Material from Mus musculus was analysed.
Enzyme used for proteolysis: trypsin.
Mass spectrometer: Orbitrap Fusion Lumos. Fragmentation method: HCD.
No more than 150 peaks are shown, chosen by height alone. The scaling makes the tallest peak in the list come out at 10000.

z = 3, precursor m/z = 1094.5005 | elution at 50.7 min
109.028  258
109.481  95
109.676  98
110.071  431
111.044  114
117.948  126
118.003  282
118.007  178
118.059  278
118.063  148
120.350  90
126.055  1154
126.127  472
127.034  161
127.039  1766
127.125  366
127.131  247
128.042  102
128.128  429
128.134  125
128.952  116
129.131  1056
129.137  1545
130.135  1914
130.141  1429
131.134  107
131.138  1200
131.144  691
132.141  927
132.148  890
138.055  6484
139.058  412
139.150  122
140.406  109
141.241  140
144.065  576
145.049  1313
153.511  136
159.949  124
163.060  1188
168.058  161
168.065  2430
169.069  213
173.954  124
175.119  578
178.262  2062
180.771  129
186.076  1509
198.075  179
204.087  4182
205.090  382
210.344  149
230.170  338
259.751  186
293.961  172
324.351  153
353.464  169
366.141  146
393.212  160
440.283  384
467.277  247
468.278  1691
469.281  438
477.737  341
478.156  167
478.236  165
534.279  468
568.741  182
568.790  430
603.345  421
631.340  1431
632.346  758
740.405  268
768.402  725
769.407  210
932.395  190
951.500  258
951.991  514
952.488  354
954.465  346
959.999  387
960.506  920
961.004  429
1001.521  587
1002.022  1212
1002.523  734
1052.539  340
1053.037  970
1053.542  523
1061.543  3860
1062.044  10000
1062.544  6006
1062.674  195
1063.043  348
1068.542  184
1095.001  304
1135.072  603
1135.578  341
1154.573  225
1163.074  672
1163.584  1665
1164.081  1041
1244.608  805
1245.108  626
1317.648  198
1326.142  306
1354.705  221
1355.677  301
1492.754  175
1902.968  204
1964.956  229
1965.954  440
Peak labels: y1 = 175.119; b1 = 468.278; b2 = 631.340; b3 = 768.402; b5 = 954.465; b5++ = 477.737; b6++ = 534.279; b7 = 1154.573; b8 = 1317.648; b7-H2O++ = 568.790; a1 = 440.283; a2 = 603.345; a3 = 740.405; HexNAc fragment oxonium = 138.055; HexNAc fragment oxonium = 144.065; HexNAc-2H2O oxonium = 168.065; HexNAc-H2O oxonium = 186.076; HexNAc oxonium = 204.087; HexHexNAc oxonium = 366.141; Y0++ = 959.999; Y1++ = 1061.543; Y2++ = 1163.074; imm. H = 110.071; reporter ion = 126.127; reporter ion = 127.125; reporter ion = 127.131; reporter ion = 128.128; reporter ion = 128.134; reporter ion = 129.131; reporter ion = 129.137; reporter ion = 130.135; reporter ion = 130.141; reporter ion = 131.134; reporter ion = 131.138; reporter ion = 131.144; reporter ion = 132.141; reporter ion = 132.148; HexNAc fragment oxonium isotope = 139.058; HexNAc-2H2O oxonium isotope = 169.069; HexNAc oxonium isotope = 205.090; b1 isotope = 469.281; b5++ isotope = 478.236; b2 isotope = 632.346; b3 isotope = 769.407; Y2++ isotope = 1163.584; Y2++ 2nd isotope = 1164.081
Suggested sequence: [TMTpro]-YYHGELSYLNVTR, glycosylated (about 1362 Da of glycan, composition uncertain)
Estimated confidence: 90%
Neutral mass: 3280.480 Da